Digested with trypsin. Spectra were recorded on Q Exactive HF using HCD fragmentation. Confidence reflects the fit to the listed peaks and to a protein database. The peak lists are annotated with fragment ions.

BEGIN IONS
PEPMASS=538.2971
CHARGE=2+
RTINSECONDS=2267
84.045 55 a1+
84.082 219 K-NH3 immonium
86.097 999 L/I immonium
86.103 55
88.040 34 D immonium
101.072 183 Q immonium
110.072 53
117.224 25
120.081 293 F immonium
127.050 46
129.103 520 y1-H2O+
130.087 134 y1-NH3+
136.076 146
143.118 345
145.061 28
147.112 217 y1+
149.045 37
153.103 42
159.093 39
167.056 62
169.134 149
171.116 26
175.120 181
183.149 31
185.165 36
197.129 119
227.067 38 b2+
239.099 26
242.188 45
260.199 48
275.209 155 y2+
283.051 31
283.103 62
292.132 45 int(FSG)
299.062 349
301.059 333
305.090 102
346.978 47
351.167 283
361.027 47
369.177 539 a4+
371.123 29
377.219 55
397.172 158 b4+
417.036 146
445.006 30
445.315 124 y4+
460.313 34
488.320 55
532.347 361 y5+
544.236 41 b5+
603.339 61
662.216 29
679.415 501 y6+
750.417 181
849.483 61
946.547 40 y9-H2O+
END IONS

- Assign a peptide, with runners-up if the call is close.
  1. (-17.03)-QDGIFSGLKK (99%)

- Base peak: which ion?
  m/z 86.097, ion L/I immonium, the immonium ion of leucine or isoleucine.